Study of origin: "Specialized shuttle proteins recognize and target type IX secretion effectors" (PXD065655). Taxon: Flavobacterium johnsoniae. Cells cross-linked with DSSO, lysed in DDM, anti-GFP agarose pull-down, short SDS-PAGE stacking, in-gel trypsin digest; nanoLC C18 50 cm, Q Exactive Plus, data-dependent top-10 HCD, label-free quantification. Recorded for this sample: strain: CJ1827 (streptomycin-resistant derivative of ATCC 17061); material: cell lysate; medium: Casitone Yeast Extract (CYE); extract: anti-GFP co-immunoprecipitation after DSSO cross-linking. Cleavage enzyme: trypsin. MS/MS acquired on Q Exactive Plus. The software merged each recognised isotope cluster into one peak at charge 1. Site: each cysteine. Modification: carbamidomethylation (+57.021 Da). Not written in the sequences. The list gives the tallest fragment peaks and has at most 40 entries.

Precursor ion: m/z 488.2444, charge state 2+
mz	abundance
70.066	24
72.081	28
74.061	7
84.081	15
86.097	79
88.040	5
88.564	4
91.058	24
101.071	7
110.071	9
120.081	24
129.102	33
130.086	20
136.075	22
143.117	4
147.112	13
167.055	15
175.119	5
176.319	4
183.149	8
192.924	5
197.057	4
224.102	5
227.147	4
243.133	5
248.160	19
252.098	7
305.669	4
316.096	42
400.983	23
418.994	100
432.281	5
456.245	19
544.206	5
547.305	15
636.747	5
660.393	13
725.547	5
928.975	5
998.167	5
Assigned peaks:
147.112 → y1+
248.160 → y2+
432.281 → y4+
547.305 → y5+
660.393 → y6+
316.096 → b3+
544.206 → b5+
129.102 → y1-H2O+
130.086 → y1-NH3+
252.098 → b3-CH4SO+
456.245 → precursor-CH4SO++
74.061 → imm. T
84.081 → imm. K-NH3
86.097 → imm. L/I
88.040 → imm. D
101.071 → imm. Q
Assignment: [Gln->pyro-Glu]-QGM[Oxidation]IDALTK [confident]
PTMs: cyclisation to pyroglutamate on the N-terminus and oxidation on M3 | Chemical formula: C41H70N10O15S | Calculated mass: 974.4743 Da | Mass error: -0.0 ppm | Explained intensity: 47% | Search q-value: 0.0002 | Order not shown by the fragments: Q1-M3, A6-L7